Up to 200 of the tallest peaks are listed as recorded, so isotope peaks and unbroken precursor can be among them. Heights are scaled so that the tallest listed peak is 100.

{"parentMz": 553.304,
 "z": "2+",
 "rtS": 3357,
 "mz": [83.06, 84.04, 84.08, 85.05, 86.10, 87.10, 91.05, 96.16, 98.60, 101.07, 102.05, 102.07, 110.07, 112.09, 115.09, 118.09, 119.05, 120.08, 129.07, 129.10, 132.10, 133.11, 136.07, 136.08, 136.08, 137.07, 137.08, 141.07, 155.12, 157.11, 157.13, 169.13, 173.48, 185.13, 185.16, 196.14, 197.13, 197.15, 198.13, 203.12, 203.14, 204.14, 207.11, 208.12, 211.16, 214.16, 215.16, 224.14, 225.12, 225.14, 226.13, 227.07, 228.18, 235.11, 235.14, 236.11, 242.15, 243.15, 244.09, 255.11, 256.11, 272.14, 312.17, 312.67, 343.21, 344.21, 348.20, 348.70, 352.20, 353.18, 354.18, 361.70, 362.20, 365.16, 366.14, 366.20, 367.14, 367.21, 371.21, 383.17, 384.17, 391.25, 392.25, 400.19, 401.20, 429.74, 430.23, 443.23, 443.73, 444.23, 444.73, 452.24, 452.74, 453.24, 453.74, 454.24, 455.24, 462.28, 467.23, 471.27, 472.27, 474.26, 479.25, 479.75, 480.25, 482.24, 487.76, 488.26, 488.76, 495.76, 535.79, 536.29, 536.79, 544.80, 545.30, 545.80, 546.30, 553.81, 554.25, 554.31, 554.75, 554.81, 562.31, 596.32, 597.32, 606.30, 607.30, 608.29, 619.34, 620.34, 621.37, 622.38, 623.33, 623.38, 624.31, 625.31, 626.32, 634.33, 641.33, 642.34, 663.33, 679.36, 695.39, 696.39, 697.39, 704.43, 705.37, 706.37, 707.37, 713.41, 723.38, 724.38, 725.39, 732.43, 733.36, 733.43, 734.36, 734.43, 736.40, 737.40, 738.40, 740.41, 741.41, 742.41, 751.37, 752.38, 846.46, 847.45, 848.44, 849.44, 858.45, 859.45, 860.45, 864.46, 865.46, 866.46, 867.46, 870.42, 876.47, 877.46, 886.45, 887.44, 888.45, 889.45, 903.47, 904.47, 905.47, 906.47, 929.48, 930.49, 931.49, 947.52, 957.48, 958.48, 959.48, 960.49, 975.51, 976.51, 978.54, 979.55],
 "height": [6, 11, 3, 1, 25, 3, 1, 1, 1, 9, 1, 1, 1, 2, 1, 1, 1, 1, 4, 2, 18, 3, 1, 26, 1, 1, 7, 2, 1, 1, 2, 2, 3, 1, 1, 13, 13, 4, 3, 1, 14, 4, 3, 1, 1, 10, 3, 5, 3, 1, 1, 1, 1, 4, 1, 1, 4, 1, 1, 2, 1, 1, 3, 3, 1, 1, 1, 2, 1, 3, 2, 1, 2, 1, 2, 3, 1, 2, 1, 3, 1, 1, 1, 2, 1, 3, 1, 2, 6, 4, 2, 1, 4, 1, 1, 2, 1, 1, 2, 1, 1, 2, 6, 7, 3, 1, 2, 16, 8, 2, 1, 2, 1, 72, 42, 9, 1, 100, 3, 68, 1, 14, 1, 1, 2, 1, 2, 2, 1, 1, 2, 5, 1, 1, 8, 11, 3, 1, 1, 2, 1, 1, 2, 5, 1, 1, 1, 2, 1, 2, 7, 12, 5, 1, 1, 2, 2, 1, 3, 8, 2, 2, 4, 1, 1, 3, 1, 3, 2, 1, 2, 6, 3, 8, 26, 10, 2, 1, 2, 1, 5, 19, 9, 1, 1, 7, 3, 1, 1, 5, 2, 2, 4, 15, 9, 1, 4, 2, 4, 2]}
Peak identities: y1 +L 132.10 | y2 +A 203.14 | y3 +Y 366.20 | y5 +RV 621.37 | y6 +D 736.40 | y7 +Q 864.46 | b2 +QL 242.15 | b5 +QDR 641.33 | b6 +V 740.41 | b7 +Y 903.47 | b7^2+ 452.24 | b8^2+ +A 487.76 | y2-H2O 185.13 | b2-H2O 224.14 | b2-NH3 225.12 | b3-H2O 352.20 | b3-NH3 353.18 | b4-H2O 467.23 | b5-H2O 623.33 | b5-NH3 624.31 | b5-H2O^2+ 312.17 | b6-NH3 723.38 | b6-H2O^2+ 361.70 | b7-NH3 886.45 | b7-H2O^2+ 443.23 | b8-NH3 957.48 | a1 101.07 | a2 214.16 | YA-CO internal 207.11 | YA internal 235.11 | QD internal 244.09 | DR internal 272.14 | QDR internal 400.19 | Q-NH3 immonium 84.04 | L/I immonium 86.10 | R-NH3 immonium 112.09 | Y immonium 136.08 | Q-NH3 immonium 13C 85.05 | L/I immonium 13C 87.10 | a1 13C 102.07 | y1 13C 133.11 | Y immonium 13C 137.08 | y2 13C 204.14 | YA-CO internal 13C 208.12 | a2 13C 215.16 | b2-H2O 13C 225.14 | b2-NH3 13C 226.13 | YA internal 13C 236.11 | b2 13C 243.15 | QDR internal 13C 401.20
Shortlist:
- QLQDRVYAL	near certain, 99%
Modifications: none
Chemical formula: C49H80N14O15
Intensity explained: 24%
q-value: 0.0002
Protein match: Transmembrane and coiled-coil domain-containing protein 6 (TMCO6, Q96DC7)
Stretches of unproven order: Q1-L2

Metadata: The sample material stems from Homo sapiens. Proteolytic digestion was not part of the sample preparation. Spectra from Orbitrap Fusion, fragmentation method HCD.